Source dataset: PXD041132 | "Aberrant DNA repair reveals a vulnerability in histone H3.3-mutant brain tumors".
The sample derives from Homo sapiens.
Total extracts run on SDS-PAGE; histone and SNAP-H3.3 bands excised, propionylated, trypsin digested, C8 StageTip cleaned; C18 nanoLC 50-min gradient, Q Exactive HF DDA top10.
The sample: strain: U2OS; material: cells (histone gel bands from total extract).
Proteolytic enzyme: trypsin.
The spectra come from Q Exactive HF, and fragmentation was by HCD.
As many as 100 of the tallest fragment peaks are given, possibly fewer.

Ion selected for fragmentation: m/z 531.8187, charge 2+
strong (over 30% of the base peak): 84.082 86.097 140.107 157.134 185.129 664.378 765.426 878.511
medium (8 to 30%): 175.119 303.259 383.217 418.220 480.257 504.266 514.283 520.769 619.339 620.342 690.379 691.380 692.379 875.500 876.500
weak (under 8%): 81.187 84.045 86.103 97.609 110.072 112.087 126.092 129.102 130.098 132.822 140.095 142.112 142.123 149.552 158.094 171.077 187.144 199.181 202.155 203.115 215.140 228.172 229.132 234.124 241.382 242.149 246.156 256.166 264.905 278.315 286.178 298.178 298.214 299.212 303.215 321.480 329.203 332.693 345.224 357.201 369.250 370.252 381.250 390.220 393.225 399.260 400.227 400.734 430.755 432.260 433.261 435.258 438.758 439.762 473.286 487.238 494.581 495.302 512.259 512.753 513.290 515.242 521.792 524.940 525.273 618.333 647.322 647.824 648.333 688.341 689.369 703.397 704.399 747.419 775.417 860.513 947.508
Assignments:
175.119 → y1 +R
246.156 → y2 +A
393.225 → y3 +F
480.257 → y4 +S
664.378 → y5 +K(prop)
332.693 → y5^2+
765.426 → y6 +T
383.217 → y6^2+
878.511 → y7 +I
439.762 → y7^2+
185.129 → b2 +AI
298.214 → b3 +I
399.260 → b4 +T
158.094 → y1-17
229.132 → y2-17
747.419 → y6-18
430.755 → y7-18^2+
381.250 → b4-18
400.734 → b7-17^2+
157.134 → a2
187.144 → int. IT-28
215.140 → int. IT
286.178 → int. TK(prop)
86.097 → imm L/I
112.087 → imm R-17
Potential peptides:
1. AIITK(prop)SFAR | probable, 90%
Share of listed intensity explained: 52%
Cleavages seen: 7 of 8
Source protein: Aconitate hydratase, mitochondrial (ACO2, Q99798)
Position in protein: 685-693
Neutral mass: 1061.623 Da